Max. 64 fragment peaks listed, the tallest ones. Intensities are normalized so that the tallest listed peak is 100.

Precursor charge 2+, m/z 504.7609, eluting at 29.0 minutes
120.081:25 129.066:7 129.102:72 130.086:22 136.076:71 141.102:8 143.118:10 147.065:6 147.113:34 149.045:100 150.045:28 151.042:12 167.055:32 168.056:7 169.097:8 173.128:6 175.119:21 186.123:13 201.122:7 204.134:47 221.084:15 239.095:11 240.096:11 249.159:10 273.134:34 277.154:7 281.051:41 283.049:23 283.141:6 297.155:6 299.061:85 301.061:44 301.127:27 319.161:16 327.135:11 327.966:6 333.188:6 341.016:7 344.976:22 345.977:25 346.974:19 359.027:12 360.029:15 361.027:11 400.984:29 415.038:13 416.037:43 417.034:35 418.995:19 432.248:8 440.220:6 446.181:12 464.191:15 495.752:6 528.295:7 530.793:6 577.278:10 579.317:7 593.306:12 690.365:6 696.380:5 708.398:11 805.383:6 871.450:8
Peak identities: 147.113 (y1) | 204.134 (y2) | 319.161 (y3) | 432.248 (y4) | 708.398 (y6) | 871.450 (y7) | 301.127 (b2) | 464.191 (b3) | 577.278 (b4) | 690.365 (b5) | 805.383 (b6) | 129.102 (y1-H2O) | 130.086 (y1-NH3) | 186.123 (y2-H2O) | 528.295 (y5-NH3) | 446.181 (b3-H2O) | 273.134 (a2) | 495.752 (parent-H2O^2+) | 440.220 (internal YYL) | 136.076 (imm Y)
Assignment: HYYLLDGK (99%)
PTMs: none
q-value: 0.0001
From protein: Early nodulin-like protein 17 (ENODL17, Q39131)
Protein's organism: Arabidopsis thaliana
Measured neutral mass: 1007.507 Da

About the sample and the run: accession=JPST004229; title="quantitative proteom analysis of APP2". organism=Arabidopsis thaliana. Proteolysis was carried out with trypsin. Spectra were acquired by HCD fragmentation; the instrument was Orbitrap Exploris 480.